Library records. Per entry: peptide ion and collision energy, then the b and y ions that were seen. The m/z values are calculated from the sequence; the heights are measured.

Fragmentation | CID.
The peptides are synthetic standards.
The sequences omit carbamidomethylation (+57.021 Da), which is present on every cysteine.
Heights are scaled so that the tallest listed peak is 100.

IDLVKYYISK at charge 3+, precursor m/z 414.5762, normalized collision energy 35
[147.113,1] "y1"
[174.118,1] "y3 2+"
[229.118,15] "b2"
[234.145,2] "y2"
[255.650,1] "y4 2+"
[285.186,1] "b5 2+"
[337.181,3] "y5 2+"
[342.202,3] "b3"
[347.229,4] "y3"
[366.718,1] "b6 2+"
[401.229,6] "y6 2+"
[441.271,1] "b4"
[448.250,1] "b7 2+"
[450.763,8] "y7 2+"
[504.792,1] "b8 2+"
[507.305,100] "y8 2+"
[510.292,2] "y4"
[548.308,1] "b9 2+"
[564.819,52] "y9 2+"
[569.366,2] "b5"
[673.356,5] "y5"
[732.429,1] "b6"
[801.451,2] "y6"
[895.492,1] "b7"
[900.519,1] "y7"
[1008.576,1] "b8"

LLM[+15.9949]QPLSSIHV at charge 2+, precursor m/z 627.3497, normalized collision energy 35
[227.175,4] "b2"
[255.145,8] "y2"
[328.192,1] "y6 2+"
[368.229,2] "y3"
[374.211,13] "b3"
[376.719,1] "y7 2+"
[440.748,1] "y8 2+"
[455.261,17] "y4"
[502.269,20] "b4"
[514.266,100] "y9 2+"
[542.293,18] "y5"
[568.810,17] "b10 2+"
[570.808,12] "y10 2+"
[599.322,3] "b5"
[655.377,4] "y6"
[712.406,9] "b6"
[752.430,95] "y7"
[799.438,7] "b7"
[880.489,21] "y8"
[886.470,1] "b8"
[999.554,4] "b9"
[1027.524,18] "y9"
[1136.613,1] "b10"
[1140.608,1] "y10"

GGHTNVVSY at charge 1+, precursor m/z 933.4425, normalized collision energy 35
[269.113,1] "y2"
[353.157,5] "b4"
[368.182,1] "y3"
[467.200,7] "b5"
[467.250,7] "y4"
[566.268,55] "b6"
[581.293,1] "y5"
[665.337,100] "b7"
[682.341,2] "y6"
[752.369,59] "b8"
[819.400,21] "y7"
[876.421,1] "y8"

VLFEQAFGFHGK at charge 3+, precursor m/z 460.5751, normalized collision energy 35
[147.113,1] "y1"
[171.100,1] "y3 2+"
[204.134,1] "y2"
[213.160,7] "b2"
[273.145,1] "y5 2+"
[341.193,1] "y3"
[346.679,1] "y6 2+"
[360.228,1] "b3"
[382.198,1] "y7 2+"
[446.227,1] "y8 2+"
[488.262,1] "y4"
[489.271,1] "b4"
[510.749,3] "y9 2+"
[545.283,1] "y5"
[584.283,100] "y10 2+"
[588.795,1] "b10 2+"
[617.306,1] "b11 2+"
[617.329,1] "b5"
[640.825,11] "y11 2+"
[688.366,1] "b6"
[692.352,1] "y6"
[763.389,1] "y7"
[835.435,1] "b7"
[891.447,1] "y8"
[892.456,1] "b8"
[1039.525,1] "b9"

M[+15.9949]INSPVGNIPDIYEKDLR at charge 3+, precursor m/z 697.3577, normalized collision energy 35
[202.119,1] "y3 2+"
[261.127,9] "b2"
[266.166,1] "y4 2+"
[288.203,26] "y2"
[375.170,6] "b3"
[403.230,1] "y3"
[412.219,1] "y6 2+"
[462.202,11] "b4"
[468.761,5] "y7 2+"
[526.275,1] "y8 2+"
[531.325,2] "y4"
[559.254,1] "b5"
[574.801,21] "y9 2+"
[631.343,6] "y10 2+"
[658.323,5] "b6"
[688.364,7] "y11 2+"
[715.344,1] "b7"
[716.875,20] "y12 2+"
[766.409,5] "y13 2+"
[814.936,100] "y14 2+"
[823.431,2] "y6"
[829.387,3] "b8"
[844.422,1] "b15 2+"
[858.452,57] "y15 2+"
[901.935,37] "b16 2+"
[936.515,1] "y7"
[942.471,6] "b9"
[958.477,1] "b17 2+"
[972.015,5] "y17 2+"
[1039.524,1] "b10"
[1051.542,1] "y8"
[1148.595,9] "y9"
[1154.551,1] "b11"
[1261.679,1] "y10"
[1267.635,2] "b12"
[1375.722,1] "y11"
[1430.698,1] "b13"
[1531.812,1] "y13"
[1559.741,1] "b14"

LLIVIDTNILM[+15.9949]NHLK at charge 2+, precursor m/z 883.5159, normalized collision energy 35
[260.197,3] "y2"
[340.259,26] "b3"
[397.256,6] "y3"
[439.328,37] "b4"
[499.776,1] "y8 2+"
[511.299,24] "y4"
[550.300,6] "y9 2+"
[552.412,21] "b5"
[607.814,3] "y10 2+"
[658.334,32] "y5"
[664.356,18] "y11 2+"
[667.439,11] "b6"
[713.890,39] "y12 2+"
[753.921,9] "b13 2+"
[768.487,18] "b7"
[770.432,50] "y13 2+"
[771.418,58] "y6"
[810.463,4] "b14 2+"
[826.974,10] "y14 2+"
[995.614,31] "b9"
[998.545,32] "y8"
[1099.593,57] "y9"
[1108.698,11] "b10"
[1214.620,100] "y10"
[1255.733,7] "b11"
[1327.704,74] "y11"
[1369.776,4] "b12"
[1426.772,22] "y12"
[1506.835,12] "b13"
[1539.856,5] "y13"
[1619.919,11] "b14"

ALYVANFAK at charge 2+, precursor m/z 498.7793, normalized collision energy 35
[147.113,1] "y1"
[185.128,17] "b2"
[218.150,1] "y2"
[240.134,1] "y4 2+"
[275.653,1] "y5 2+"
[348.192,21] "b3"
[365.218,2] "y3"
[406.719,55] "y7 2+"
[447.260,20] "b4"
[463.261,3] "y8 2+"
[479.261,12] "y4"
[518.297,7] "b5"
[550.298,45] "y5"
[632.340,1] "b6"
[649.367,44] "y6"
[779.409,2] "b7"
[812.430,100] "y7"
[850.446,3] "b8"
[925.514,1] "y8"

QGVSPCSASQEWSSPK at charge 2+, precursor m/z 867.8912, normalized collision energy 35
[244.166,1] "y2"
[285.156,4] "b3"
[331.198,6] "y3"
[372.188,5] "b4"
[418.230,6] "y4"
[469.241,2] "b5"
[510.243,1] "y9 2+"
[604.309,12] "y5"
[629.271,2] "b6"
[633.775,2] "y11 2+"
[682.301,100] "y12 2+"
[716.303,1] "b7"
[725.817,35] "y13 2+"
[733.352,10] "y6"
[775.351,5] "y14 2+"
[787.340,4] "b8"
[803.862,5] "y15 2+"
[861.410,3] "y7"
[874.372,1] "b9"
[948.442,32] "y8"
[1002.431,3] "b10"
[1019.479,12] "y9"
[1106.511,20] "y10"
[1131.474,3] "b11"
[1266.542,5] "y11"
[1317.553,3] "b12"
[1363.595,52] "y12"
[1404.585,2] "b13"
[1450.627,20] "y13"
[1491.617,3] "b14"
[1549.695,1] "y14"
[1588.670,1] "b15"
[1606.717,1] "y15"

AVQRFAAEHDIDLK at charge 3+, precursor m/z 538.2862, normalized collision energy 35
[171.113,1] "b2"
[188.116,1] "y3 2+"
[228.140,1] "b4 2+"
[260.197,25] "y2"
[299.171,1] "b3"
[301.674,1] "b5 2+"
[302.171,1] "y5 2+"
[337.193,1] "b6 2+"
[370.701,2] "y6 2+"
[372.711,1] "b7 2+"
[375.224,1] "y3"
[435.222,1] "y7 2+"
[437.233,1] "b8 2+"
[455.272,1] "b4"
[470.740,1] "y8 2+"
[488.308,2] "y4"
[505.762,5] "b9 2+"
[506.259,4] "y9 2+"
[563.275,8] "b10 2+"
[579.793,1] "y10 2+"
[602.341,1] "b5"
[603.335,3] "y5"
[619.817,3] "b11 2+"
[657.844,1] "y11 2+"
[673.378,2] "b6"
[677.331,100] "b12 2+"
[721.873,3] "y12 2+"
[733.873,6] "b13 2+"
[740.394,2] "y6"
[744.415,3] "b7"
[771.407,1] "y13 2+"
[869.436,1] "y7"
[873.458,6] "b8"
[940.473,1] "y8"
[1010.517,1] "b9"
[1011.511,1] "y9"
[1125.544,1] "b10"
[1158.579,1] "y10"

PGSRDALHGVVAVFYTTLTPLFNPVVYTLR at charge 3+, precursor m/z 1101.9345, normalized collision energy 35
[326.195,1] "y5 2+"
[349.185,1] "b7 2+"
[375.729,1] "y6 2+"
[389.251,1] "y3"
[398.215,1] "b4"
[424.255,1] "y7 2+"
[446.225,1] "b9 2+"
[481.277,1] "y8 2+"
[495.759,1] "b10 2+"
[513.242,1] "b5"
[545.294,2] "b11 2+"
[552.314,3] "y4"
[580.812,4] "b12 2+"
[584.279,1] "b6"
[611.353,1] "y10 2+"
[630.346,4] "b13 2+"
[651.382,2] "y5"
[659.880,3] "y11 2+"
[697.363,2] "b7"
[703.881,4] "b14 2+"
[710.403,3] "y12 2+"
[750.451,2] "y6"
[785.412,7] "b15 2+"
[817.469,2] "y14 2+"
[834.422,4] "b8"
[847.504,7] "y7"
[886.460,9] "b17 2+"
[891.443,2] "b9"
[943.002,25] "b18 2+"
[949.525,3] "y16 2+"
[961.547,8] "y8"
[990.512,3] "b10"
[993.526,100] "b19 2+"
[1042.052,3] "b20 2+"
[1072.593,7] "y18 2+"
[1108.112,1] "y19 2+"
[1108.615,5] "y9"
[1157.646,1] "y20 2+"
[1160.617,2] "b12"
[1207.180,1] "y21 2+"
[1221.699,3] "y10"
[1229.150,6] "b23 2+"
[1235.691,2] "y22 2+"
[1259.686,5] "b13"
[1277.676,1] "b24 2+"
[1304.220,2] "y23 2+"
[1318.752,57] "y11"
[1327.210,1] "b25 2+"
[1360.762,2] "y24 2+"
[1396.281,2] "y25 2+"
[1406.754,1] "b14"
[1419.799,27] "y12"
[1453.794,1] "y26 2+"
[1458.276,3] "b27 2+"
[1508.800,2] "b28 2+"
[1531.845,3] "y27 2+"
[1532.884,5] "y13"
[1565.342,2] "b29 2+"
[1569.817,1] "b15"
[1575.361,1] "y28 2+"
[1603.872,1] "y29 2+"
[1633.931,3] "y14"
[1670.865,1] "b16"
[1734.979,2] "y15"
[1771.913,1] "b17"
[1884.997,1] "b18"
[1898.042,1] "y16"
[1986.044,1] "b19"